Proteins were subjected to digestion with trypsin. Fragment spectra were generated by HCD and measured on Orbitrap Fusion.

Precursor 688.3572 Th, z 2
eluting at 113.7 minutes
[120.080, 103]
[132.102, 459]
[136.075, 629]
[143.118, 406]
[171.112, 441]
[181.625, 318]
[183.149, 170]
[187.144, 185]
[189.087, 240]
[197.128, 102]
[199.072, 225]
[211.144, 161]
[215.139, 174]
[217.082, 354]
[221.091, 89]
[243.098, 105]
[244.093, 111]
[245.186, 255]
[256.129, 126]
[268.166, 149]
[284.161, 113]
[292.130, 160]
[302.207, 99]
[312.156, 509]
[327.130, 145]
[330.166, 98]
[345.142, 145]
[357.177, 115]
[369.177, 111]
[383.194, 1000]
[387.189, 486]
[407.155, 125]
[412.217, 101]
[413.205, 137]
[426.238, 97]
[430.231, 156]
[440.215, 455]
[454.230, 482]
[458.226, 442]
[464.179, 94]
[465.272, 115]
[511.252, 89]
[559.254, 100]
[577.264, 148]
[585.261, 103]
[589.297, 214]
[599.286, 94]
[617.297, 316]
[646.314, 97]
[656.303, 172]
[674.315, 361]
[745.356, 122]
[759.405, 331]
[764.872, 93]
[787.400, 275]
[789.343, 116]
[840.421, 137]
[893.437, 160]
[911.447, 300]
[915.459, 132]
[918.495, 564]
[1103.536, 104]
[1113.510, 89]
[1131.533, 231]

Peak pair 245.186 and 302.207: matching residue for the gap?
The spacing comes out at 57.021. That corresponds to glycine (G), residue mass 57.021.

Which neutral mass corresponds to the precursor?
Applying (m/z − 1.00728) × 2 yields 1374.700 Da.

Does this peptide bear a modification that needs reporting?
Nope.

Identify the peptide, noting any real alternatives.
* DTLGAPLGDAYGLL - confident

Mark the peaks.
y1	132.102
Imm-Y	136.075
int LG-CO	143.118
int LG	171.112
int PL-CO	183.149
int TL-CO	187.144
a2	189.087
int TL-H2O	197.128
b2-H2O	199.072
int PL	211.144
int TL	215.139
b2	217.082
int YG	221.091
int GDA	244.093
y2	245.186
int PLG	268.166
int AYG	292.130
y3	302.207
b3-H2O	312.156
b3	330.166
int LGDA	357.177
b4-H2O	369.177
int PLGD	383.194
b4	387.189
int GDAY	407.155
a5	430.231
b5-H2O	440.215
int PLGDA	454.230
b5	458.226
y4	465.272
int PLGDAY	617.297
b10-H2O	893.437
b10	911.447
y9	918.495
a12	1103.536
b12-H2O	1113.510
b12	1131.533

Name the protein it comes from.
Serine/threonine-protein phosphatase BSL1 (BSL1, Q8L7U5), residues 225 to 238 (other genes whose proteins hold it: 2).

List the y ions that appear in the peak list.
y1, y2, y3, y4 and y9.

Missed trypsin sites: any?
Zero missed sites.